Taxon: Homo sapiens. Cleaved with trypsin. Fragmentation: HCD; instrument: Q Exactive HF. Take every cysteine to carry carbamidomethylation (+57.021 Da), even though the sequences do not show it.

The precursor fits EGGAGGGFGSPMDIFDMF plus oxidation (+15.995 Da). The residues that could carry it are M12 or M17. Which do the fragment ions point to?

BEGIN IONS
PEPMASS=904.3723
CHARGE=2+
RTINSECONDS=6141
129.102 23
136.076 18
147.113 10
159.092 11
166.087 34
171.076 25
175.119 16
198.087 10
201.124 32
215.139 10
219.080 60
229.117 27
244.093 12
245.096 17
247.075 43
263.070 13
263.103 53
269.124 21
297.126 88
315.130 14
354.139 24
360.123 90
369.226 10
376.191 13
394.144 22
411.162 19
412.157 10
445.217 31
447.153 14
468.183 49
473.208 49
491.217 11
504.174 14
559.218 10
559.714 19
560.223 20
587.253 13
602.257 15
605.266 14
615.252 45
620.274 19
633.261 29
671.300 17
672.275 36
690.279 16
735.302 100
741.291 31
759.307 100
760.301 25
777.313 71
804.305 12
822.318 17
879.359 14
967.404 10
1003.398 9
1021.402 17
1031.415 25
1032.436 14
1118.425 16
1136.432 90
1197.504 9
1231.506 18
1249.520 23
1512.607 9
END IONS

Site: M12. Peptide: EGGAGGGFGSPM(+15.99)DIFDMF. The ions y_2 at 297.126, b_13 at 1136.432 and b_14 at 1249.520 fit M12 and not M17.

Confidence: 95%
Peaks accounted for: 735.302 PM(+15.99)DIFD internal | 759.307 b_10-H2O | 1136.432 b_13 | 360.123 PM(+15.99)D internal | 297.126 y_2 | 777.313 b_10 | 219.080 DM-CO internal | 263.103 FD internal | 468.183 b_7-H2O | 473.208 PM(+15.99)DI internal | 615.252 b_8-H2O | 247.075 DM internal | 672.275 b_9-H2O | 166.087 y_1 | 201.124 DI-CO internal | 633.261 b_8 | 229.117 DI internal | 1031.415 y_8 | 354.139 b_5-H2O | 1249.520 b_14 | 394.144 y_3-H2O | 411.162 b_6-H2O | 620.274 PM(+15.99)DIF internal | 1231.506 b_14-H2O | 245.096 PM(+15.99) internal | 1021.402 b_12 | 1118.425 b_13-H2O | 690.279 b_9 | 605.266 a_8 | 315.130 b_4 | 447.153 SPM(+15.99)D internal | 263.070 M(+15.99)D internal | 244.093 b_3 | 412.157 y_3 | 559.218 y_4 | 1003.398 b_12-H2O